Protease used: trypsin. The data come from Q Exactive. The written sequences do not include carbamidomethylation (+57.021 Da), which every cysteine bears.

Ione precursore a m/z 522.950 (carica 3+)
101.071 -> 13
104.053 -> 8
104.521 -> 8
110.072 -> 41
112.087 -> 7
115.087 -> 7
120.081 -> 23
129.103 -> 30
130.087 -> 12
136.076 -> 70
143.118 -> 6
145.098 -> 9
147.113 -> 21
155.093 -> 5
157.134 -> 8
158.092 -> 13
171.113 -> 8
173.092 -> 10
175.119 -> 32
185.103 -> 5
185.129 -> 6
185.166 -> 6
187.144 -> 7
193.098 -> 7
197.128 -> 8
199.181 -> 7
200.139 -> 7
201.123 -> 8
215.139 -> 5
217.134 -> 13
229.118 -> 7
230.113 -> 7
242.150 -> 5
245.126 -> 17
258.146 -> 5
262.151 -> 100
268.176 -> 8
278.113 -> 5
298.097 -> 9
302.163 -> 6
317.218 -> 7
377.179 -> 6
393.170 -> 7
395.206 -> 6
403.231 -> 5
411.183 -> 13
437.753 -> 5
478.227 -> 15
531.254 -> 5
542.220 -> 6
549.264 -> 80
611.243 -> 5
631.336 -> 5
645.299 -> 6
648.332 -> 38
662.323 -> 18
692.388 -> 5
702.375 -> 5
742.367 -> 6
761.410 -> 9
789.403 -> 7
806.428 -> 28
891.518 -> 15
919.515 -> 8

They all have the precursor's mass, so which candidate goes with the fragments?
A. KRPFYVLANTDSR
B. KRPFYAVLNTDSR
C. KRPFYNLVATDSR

The answer is KRPFYNLVATDSR, option C.

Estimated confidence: confident
Explained peaks: 175.119 is y1; 262.151 is y2; 377.179 is y3; 478.227 is y4; 549.264 is y5; 648.332 is y6; 761.410 is y7; 692.388 is b5; 806.428 is b6; 919.515 is b7; 158.092 is y1-NH3; 245.126 is y2-NH3; 531.254 is y5-H2O; 268.176 is b2-NH3; 789.403 is b6-NH3; 395.206 is b6-NH3^2+; 891.518 is a7; 143.118 is int(VA-CO); 145.098 is int(AT-CO); 171.113 is int(VA); 173.092 is int(AT); 278.113 is int(YN); 112.087 is R-NH3 immonium; 120.081 is F immonium; 136.076 is Y immonium